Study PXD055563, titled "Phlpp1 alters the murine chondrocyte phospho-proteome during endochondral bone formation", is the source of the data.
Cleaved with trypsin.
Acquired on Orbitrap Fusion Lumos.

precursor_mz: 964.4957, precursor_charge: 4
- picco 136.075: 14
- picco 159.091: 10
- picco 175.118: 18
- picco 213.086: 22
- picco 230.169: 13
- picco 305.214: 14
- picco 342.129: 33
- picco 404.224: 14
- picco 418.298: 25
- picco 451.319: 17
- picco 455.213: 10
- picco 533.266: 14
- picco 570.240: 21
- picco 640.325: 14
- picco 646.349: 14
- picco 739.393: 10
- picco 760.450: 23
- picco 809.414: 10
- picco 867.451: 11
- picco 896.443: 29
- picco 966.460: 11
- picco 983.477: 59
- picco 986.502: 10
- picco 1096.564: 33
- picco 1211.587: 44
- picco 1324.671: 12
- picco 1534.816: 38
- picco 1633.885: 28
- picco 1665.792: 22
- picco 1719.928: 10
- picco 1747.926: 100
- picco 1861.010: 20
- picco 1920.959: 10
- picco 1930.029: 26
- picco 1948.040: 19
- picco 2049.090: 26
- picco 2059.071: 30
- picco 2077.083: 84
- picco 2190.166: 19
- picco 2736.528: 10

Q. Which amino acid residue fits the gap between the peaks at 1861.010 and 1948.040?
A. The spacing comes out at 87.030. That corresponds to serine (S), residue mass 87.032.

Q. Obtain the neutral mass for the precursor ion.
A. It comes to 3853.954 Da, via (m/z − 1.00728) × 4.

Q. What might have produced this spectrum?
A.
1) [TMTpro]-ILNDVQDRFEVNISELPDEIDISSYIEQTR - 99%

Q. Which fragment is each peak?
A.
ion	m/z
imm(Y)	136.075
y1	175.118
int PD	213.086
cleaved tag	305.214
int PDE	342.129
y3	404.224
b1	418.298
int ELPD	455.213
y4	533.266
int PDEID	570.240
y5	646.349
b4	760.450
y6	809.414
y7	896.443
y8	983.477
y9	1096.564
y10	1211.587
y11	1324.671
b10	1534.816
b11	1633.885
y14	1665.792
a12	1719.928
b12	1747.926
b13	1861.010
b14-H2O	1930.029
b14	1948.040
a15	2049.090
b15-H2O	2059.071
b15	2077.083
b16	2190.166

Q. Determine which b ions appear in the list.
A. b1, b4, b10, b11, b12, b13, b14, b15 and b16.

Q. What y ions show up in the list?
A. y1, y3, y4, y5, y6, y7, y8, y9, y10, y11 and y14.